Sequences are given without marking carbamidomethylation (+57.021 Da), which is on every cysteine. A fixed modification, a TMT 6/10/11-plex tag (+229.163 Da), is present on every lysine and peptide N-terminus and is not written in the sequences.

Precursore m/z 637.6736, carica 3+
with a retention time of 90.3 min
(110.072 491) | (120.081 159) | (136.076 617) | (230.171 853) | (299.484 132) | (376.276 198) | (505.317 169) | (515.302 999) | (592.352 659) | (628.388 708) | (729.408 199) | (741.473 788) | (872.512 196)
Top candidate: VADLLMYM[Oxidation]HSKE (confidence 90%) or VADLLM[Oxidation]YMHSKE (confidence 10%)
Mods: oxidation on M8
Error: -3.0 ppm
Share of listed intensity explained: 92%
Bond coverage: 7 of 11
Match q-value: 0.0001
Protein: Glyceraldehyde-3-phosphate dehydrogenase 2 (gapdh-2, Q5MJ86)
Location: 324-335
Protein's organism: Danio rerio
What each peak is, assuming the first: 515.302 b3; 230.171 whole tag; 741.473 b5; 628.388 b4; 592.352 y3; 136.076 imm Y; 110.072 imm H; 729.408 y4; 872.512 b6; 505.317 y2

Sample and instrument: Species of origin: Danio rerio. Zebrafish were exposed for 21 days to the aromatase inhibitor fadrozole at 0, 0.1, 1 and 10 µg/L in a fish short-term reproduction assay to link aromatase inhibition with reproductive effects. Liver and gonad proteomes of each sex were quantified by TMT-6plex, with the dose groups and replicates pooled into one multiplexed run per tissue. Recorded for this sample: material: testis; time: 21 days exposure. Proteolysis was carried out with trypsin. Recorded on Q Exactive.